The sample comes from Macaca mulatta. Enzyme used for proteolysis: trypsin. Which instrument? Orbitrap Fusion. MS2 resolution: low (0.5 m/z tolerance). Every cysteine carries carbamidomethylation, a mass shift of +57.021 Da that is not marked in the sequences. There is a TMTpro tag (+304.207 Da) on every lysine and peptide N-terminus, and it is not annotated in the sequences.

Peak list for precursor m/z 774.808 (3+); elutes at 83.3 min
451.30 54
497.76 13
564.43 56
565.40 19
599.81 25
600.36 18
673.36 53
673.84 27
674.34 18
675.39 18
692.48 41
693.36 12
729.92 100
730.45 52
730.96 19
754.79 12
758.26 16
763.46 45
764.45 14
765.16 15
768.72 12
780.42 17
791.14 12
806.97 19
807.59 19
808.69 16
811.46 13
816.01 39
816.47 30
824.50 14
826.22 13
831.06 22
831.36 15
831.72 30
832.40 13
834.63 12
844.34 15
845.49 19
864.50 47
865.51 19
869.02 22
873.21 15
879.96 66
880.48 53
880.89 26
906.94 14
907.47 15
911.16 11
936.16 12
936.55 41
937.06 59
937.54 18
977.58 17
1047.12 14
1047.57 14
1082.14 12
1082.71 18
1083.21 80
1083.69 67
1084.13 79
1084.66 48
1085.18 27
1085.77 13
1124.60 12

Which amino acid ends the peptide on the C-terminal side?
Lysine (K).

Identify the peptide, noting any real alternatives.
QKEGFFLTAQLK, probability 0.99

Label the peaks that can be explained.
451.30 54 y1
497.76 13 b3++
564.43 56 y2
565.40 19 y2 M+1
599.81 25 b5++
600.36 18 none
673.36 53 b6++
673.84 27 none
674.34 18 none
675.39 18 y3-NH3
692.48 41 y3
693.36 12 y3 M+1
729.92 100 none
730.45 52 none
730.96 19 none
754.79 12 none
758.26 16 none
763.46 45 y4
764.45 14 y4 M+1
765.16 15 none
768.72 12 none
780.42 17 b8++
791.14 12 none
806.97 19 none
807.59 19 none
808.69 16 none
811.46 13 none
816.01 39 b9++
816.47 30 none
824.50 14 none
826.22 13 none
831.06 22 none
831.36 15 none
831.72 30 none
832.40 13 none
834.63 12 none
844.34 15 none
845.49 19 none
864.50 47 y5
865.51 19 none
869.02 22 none
873.21 15 none
879.96 66 b10++
880.48 53 none
880.89 26 none
906.94 14 none
907.47 15 none
911.16 11 none
936.16 12 none
936.55 41 b11++
937.06 59 none
937.54 18 none
977.58 17 y6
1047.12 14 none
1047.57 14 none
1082.14 12 none
1082.71 18 none
1083.21 80 none
1083.69 67 none
1084.13 79 none
1084.66 48 none
1085.18 27 none
1085.77 13 none
1124.60 12 y7

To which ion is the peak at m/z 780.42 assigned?
m/z 780.42 is b8++: the first 8 residues (QKEGFFLT), charge 2+.